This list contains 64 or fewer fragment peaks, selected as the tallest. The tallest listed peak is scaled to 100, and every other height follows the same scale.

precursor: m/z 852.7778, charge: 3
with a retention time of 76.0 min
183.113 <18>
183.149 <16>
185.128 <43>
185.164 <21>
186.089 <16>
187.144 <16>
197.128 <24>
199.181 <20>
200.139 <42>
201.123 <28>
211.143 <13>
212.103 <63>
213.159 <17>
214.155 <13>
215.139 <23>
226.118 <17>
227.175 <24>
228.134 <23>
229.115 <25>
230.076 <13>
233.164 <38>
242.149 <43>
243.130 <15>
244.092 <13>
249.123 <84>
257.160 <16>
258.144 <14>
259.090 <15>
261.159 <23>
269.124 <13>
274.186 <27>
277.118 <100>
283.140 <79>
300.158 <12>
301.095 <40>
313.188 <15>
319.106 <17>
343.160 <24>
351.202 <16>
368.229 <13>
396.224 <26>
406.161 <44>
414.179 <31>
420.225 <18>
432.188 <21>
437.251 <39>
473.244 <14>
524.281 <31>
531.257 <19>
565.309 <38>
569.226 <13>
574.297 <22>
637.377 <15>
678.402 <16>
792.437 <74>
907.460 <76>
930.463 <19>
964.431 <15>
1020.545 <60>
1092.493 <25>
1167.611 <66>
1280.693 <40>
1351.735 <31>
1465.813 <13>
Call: FEEYPNALQIALFLDNLQYVR (0.99)
Modifications: none
Calculated mass: 2555.3060 Da
Precursor error: +2.2 ppm
Matched intensity: 69%
Residues whose order the peaks leave open: F1-E2, P5-L8, V20-R21
Explained peaks:
274.19 y2 +VR
437.25 y3 +Y
565.31 y4 +Q
678.40 y5 +L
792.44 y6 +N
907.46 y7 +D
1020.55 y8 +L
1167.61 y9 +F
1280.69 y10 +L
1351.74 y11 +A
277.12 b2 +FE
406.16 b3 +E
569.23 b4 +Y
964.43 b8
1092.49 b9 +Q
257.16 y2-NH3
420.23 y3-NH3
249.12 a2
185.13 AL internal
186.09 NA internal
200.14 NL-CO internal
212.10 PN internal
214.16 LQ-CO internal
228.13 NL internal
230.08 DN internal
233.16 LF-CO internal
242.15 LQ internal
259.09 EE internal
261.16 LF internal
283.14 PNA internal
313.19 ALQ internal
343.16 LDN internal
396.22 PNAL internal
524.28 PNALQ internal

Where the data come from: Proteolytic enzyme: trypsin. Dissociation method: HCD.